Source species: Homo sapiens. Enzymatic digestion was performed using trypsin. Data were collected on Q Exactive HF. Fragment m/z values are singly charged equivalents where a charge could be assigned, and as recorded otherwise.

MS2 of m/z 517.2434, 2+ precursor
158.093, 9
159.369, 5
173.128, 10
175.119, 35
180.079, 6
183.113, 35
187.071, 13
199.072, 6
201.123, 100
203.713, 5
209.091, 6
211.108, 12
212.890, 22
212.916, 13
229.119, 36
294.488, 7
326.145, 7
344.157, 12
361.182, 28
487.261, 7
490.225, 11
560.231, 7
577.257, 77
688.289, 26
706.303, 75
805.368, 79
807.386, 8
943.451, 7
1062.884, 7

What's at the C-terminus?
Arginine (R)

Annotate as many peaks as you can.
175.119 y1
361.182 y3
490.225 y4
577.257 y5
706.303 y6
805.368 y7
229.119 b2
158.093 y1-NH3
344.157 y3-NH3
560.231 y5-NH3
688.289 y6-H2O
211.108 b2-H2O
201.123 a2
187.071 int(EG)

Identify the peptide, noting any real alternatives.
EVVESEGER
Posterior probability: 0.99

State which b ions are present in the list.
b2.

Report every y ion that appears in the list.
y1, y3, y4, y5, y6 and y7.